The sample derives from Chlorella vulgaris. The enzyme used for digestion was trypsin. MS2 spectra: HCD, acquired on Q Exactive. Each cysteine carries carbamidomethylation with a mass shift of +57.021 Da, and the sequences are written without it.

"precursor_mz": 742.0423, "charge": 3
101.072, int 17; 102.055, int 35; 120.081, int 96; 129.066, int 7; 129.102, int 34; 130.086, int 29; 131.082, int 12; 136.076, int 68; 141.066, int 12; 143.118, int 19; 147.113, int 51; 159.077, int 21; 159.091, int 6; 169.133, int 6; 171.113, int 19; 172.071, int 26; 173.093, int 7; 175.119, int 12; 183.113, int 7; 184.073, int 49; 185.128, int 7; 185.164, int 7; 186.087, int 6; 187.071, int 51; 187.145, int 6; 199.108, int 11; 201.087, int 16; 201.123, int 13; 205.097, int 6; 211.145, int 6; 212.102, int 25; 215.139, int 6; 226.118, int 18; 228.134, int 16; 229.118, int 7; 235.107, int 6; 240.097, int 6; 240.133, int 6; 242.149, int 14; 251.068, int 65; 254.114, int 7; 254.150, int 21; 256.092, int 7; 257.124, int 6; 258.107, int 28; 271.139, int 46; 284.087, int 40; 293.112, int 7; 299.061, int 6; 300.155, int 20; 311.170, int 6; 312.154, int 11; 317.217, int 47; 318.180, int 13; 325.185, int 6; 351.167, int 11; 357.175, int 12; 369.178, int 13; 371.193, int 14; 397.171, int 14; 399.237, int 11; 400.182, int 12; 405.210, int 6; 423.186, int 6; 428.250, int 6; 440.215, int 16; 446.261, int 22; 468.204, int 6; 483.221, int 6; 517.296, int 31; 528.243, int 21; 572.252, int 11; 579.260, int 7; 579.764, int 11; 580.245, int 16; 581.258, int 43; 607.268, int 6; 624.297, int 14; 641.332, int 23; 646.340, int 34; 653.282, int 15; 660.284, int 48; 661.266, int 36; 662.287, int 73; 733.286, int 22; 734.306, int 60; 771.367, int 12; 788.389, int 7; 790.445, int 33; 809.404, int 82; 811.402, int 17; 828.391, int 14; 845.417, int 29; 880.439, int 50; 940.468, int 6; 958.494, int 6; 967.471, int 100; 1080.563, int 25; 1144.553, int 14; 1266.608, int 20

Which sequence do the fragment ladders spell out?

Given a precursor m/z of 742.0423 and a charge of 3+, the neutral mass equals 2223.105 Da.

y fragments, read from the C-terminus, starting with one water and one proton (19.018):
y1 147.113: +128.095 = K
y3 317.217: +170.104 = a gap that could be A + V, or G + L/I
y4 446.261: +129.044 = E
y5 517.296: +71.035 = A
y6 646.340: +129.044 = E
y7 809.404: +163.064 = Y
y8 880.439: +71.035 = A
y9 967.471: +87.032 = S
y10 1080.563: +113.092 = L/I
y12 1266.608: +186.045 = a gap that could be A + D, or E + G
Interval from the last y ion to the full peptide (MH+): 957.50 = an unread stretch

Stepping through the b ions from the N-terminus, beginning from a proton (1.007):
b2 172.071: +171.064 = a gap that could be G + N
b3 271.139: +99.068 = V
b4 400.182: +129.043 = E
b5 528.243: +128.061 = Q
b6 641.332: +113.089 = L/I
b7 788.389: +147.057 = F
b8 845.417: +57.028 = G
b9 958.494: +113.077 = L/I
b11 1144.553: +186.059 = a gap that could be A + D, or E + G

Combined: [gap 171.064]VEQLFGL[gap 186.059]LSAYEAE[gap 170.104]K. These steps give only the mass of each gap. L = Leu or Ile.

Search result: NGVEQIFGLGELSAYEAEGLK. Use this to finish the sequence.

- NG: calculated 171.064, observed 171.064
- GE: calculated 186.064, observed 186.059
- GL: calculated 170.106, observed 170.104
Its calculated mass is 2223.106 Da, and the precursor gives 2223.105.

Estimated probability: 0.99
Annotated peaks:
| m/z | ion |
|---|---|
| 147.11 | y1 |
| 317.22 | y3 |
| 446.26 | y4 |
| 517.30 | y5 |
| 646.34 | y6 |
| 809.40 | y7 |
| 405.21 | y7++ |
| 880.44 | y8 |
| 967.47 | y9 |
| 1080.56 | y10 |
| 1266.61 | y12 |
| 172.07 | b2 |
| 271.14 | b3 |
| 400.18 | b4 |
| 528.24 | b5 |
| 641.33 | b6 |
| 788.39 | b7 |
| 845.42 | b8 |
| 958.49 | b9 |
| 1144.55 | b11 |
| 129.10 | y1-H2O |
| 130.09 | y1-NH3 |
| 428.25 | y4-H2O |
| 254.11 | b3-NH3 |
| 624.30 | b6-NH3 |
| 771.37 | b7-NH3 |
| 828.39 | b8-NH3 |
| 131.08 | int(SA-CO) |
| 141.07 | int(SA-H2O) |
| 143.12 | int(GL-CO) |
| 159.08 | int(SA) |
| 171.11 | int(GL) |
| 173.09 | int(EA-CO) |
| 183.11 | int(LS-H2O) |
| 187.07 | int(GE) |
| 201.09 | int(EA) |
| 201.12 | int(LS) |
| 205.10 | int(FG) |
| 228.13 | int(GLG) |
| 229.12 | int(VE) |
| 235.11 | int(AY) |
| 240.10 | int(EQ-H2O) |
| 242.15 | int(QI) |
| 258.11 | int(EQ) |
| 293.11 | int(YE) |
| 300.16 | int(LGE) |
| 318.18 | int(IFG) |
| 357.18 | int(VEQ) |
| 371.19 | int(EQI) |
| 101.07 | imm(Q) |
| 102.06 | imm(E) |
| 120.08 | imm(F) |
| 136.08 | imm(Y) |